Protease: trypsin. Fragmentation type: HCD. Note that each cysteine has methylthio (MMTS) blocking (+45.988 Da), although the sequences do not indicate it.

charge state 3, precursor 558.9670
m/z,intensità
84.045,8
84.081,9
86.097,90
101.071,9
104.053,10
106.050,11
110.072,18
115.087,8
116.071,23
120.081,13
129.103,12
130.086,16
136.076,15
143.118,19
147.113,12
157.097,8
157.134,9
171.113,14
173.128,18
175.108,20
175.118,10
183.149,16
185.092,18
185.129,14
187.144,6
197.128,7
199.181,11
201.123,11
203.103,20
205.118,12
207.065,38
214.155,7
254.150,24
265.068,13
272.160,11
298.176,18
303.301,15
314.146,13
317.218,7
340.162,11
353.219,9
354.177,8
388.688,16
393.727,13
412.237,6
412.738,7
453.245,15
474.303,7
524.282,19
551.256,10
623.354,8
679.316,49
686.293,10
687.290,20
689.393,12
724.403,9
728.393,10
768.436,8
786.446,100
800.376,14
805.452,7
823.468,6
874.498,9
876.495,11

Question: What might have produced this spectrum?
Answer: DQGHLQPLPSQVLSR
Confidence in the match: 99%
Could also be: none

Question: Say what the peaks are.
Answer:
* 786.45 = y7
* 86.10 = L/I immonium
* 679.32 = b6
* 298.18 = int LPS
* 110.07 = H immonium
* 388.69 = b7²⁺
* 393.73 = y7²⁺
* 689.39 = y6
* 340.16 = b6²⁺
* 175.12 = y1
* 551.26 = b5
* 101.07 = Q immonium
* 84.05 = Q-NH3 immonium
* 768.44 = y7-H2O
* 474.30 = y4

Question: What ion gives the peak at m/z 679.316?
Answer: m/z 679.316 is assigned as b6, that is, the first 6 residues (DQGHLQ), charge 1+.